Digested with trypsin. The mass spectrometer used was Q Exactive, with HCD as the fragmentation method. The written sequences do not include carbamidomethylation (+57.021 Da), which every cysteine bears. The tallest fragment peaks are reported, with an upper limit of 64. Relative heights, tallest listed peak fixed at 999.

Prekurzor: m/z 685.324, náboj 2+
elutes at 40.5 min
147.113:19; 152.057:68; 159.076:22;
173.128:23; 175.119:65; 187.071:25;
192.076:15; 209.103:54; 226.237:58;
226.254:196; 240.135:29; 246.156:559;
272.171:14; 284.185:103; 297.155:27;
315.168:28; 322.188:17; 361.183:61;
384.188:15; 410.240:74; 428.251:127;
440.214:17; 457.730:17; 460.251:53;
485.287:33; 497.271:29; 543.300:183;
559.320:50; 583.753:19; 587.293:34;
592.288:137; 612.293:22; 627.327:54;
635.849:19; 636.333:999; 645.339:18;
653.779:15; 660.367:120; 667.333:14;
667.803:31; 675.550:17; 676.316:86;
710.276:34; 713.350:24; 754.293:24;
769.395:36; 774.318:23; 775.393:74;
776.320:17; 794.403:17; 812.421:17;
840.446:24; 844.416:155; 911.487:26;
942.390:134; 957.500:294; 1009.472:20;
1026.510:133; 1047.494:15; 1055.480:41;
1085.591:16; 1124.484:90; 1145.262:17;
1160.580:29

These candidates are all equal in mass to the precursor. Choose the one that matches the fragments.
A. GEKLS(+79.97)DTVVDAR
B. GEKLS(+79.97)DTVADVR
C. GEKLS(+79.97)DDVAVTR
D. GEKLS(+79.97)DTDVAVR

(A)
Matched b and y ions: 15 for A, 12 for B, 10 for C and 11 for D.

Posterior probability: 99%
Interpreted peaks:
- 636.333: p-H3PO4++
- 246.156: y2
- 957.500: y9-H3PO4
- 543.300: y10-H3PO4++
- 844.416: y8-H3PO4
- 592.288: y10++
- 942.390: y8
- 1026.510: b10-H3PO4
- 428.251: b4
- 660.367: y6
- 1124.484: b10
- 676.316: p-H2O++
- 775.393: y7
- 410.240: b4-H2O
- 175.119: y1
- 361.183: y3
- 460.251: y4
- 559.320: y5
- 1055.480: y9
- 710.276: b6
- 497.271: b5-H3PO4
- 315.168: b3
- 297.155: b3-H2O
- 911.487: b9-H3PO4
- 187.071: b2
- 713.350: b7-H3PO4
- 612.293: b6-H3PO4
- 159.076: a2
- 812.421: b8-H3PO4
- 1085.591: y10-H3PO4